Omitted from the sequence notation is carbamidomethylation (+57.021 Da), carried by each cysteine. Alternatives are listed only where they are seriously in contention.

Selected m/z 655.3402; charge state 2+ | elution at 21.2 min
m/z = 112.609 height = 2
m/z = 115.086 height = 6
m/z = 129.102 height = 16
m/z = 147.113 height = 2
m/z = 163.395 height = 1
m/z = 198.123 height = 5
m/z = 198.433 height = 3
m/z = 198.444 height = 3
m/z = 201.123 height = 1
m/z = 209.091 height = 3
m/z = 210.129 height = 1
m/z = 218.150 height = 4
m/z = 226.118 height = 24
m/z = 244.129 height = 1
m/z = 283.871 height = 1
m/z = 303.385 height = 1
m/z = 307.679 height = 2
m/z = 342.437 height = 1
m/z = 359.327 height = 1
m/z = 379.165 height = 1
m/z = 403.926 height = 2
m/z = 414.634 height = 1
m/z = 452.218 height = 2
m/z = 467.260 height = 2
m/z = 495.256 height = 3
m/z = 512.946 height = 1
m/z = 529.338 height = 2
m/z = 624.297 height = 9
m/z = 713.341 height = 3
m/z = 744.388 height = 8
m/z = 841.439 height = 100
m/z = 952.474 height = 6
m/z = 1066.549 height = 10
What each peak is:
147.113 y1 +K
218.150 y2 +A
744.388 y7
841.439 y8 +P
1066.549 y10 +PQ
244.129 b2 +DK
129.102 y1-H2O
201.123 y2-NH3
952.474 y9-NH3
226.118 b2-H2O
495.256 int. PPSNV
624.297 int. PPSNVE
Likeliest peptide: DKPQPPSNVEAK
Reliability: probable, 90%
Close rivals: n/a
Chemical formula: C56H92N16O20
Mass error: -1.2 ppm
Intensity explained: 81%
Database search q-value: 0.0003

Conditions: Material from Schistosoma mansoni was analysed. Sample conditions: material: esophageal fragment of adult worm; time: adult, 45 days after mouse infection. Protease for the digest: trypsin. Recorded on Q Exactive HF.